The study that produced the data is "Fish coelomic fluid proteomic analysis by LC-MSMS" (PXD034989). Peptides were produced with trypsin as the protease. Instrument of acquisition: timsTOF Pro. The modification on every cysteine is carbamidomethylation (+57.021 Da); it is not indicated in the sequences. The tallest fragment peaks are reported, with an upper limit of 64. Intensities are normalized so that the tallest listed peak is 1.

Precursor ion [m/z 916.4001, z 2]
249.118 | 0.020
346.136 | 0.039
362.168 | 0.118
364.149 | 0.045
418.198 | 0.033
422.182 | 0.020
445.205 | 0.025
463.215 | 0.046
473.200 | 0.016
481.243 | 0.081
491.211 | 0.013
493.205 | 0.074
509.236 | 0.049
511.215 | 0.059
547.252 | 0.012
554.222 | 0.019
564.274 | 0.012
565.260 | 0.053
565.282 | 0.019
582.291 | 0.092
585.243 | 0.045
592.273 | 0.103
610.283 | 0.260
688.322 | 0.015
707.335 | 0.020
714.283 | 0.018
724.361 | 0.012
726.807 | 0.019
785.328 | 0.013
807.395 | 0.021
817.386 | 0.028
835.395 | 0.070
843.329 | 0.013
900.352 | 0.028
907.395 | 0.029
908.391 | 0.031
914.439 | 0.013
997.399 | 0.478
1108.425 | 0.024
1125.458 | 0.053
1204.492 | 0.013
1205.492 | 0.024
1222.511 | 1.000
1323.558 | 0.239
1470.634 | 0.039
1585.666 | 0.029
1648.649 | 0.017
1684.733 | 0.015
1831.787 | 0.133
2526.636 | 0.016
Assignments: 346.136 int(DFT-H2O), 362.168 b3, 364.149 int(DFT), 422.182 y3, 463.215 int(VDFT), 481.243 a4, 509.236 b4, 554.222 y9-H2O²⁺, 582.291 a5, 585.243 y4, 592.273 b5-H2O, 610.283 b5, 707.335 b6, 714.283 y5, 726.807 y12-H2O²⁺, 807.395 a7, 817.386 b7-H2O, 835.395 b7, 843.329 y6, 900.352 y7, 907.395 precursor-H2O²⁺, 914.439 b8-H2O, 997.399 y8, 1108.425 y9-NH3, 1125.458 y9, 1204.492 y10-H2O, 1205.492 y10-NH3, 1222.511 y10, 1323.558 y11, 1470.634 y12, 1585.666 y13, 1684.733 y14, 1831.787 precursor
Likeliest peptide: FVDFTPQPGEEYSCR (high, 99%)
Mods: only the fixed ones
Precursor mass error: -1.4 ppm
Intensity explained: 88%
Bond coverage: 12 of 14
Observed mass: 1830.786 Da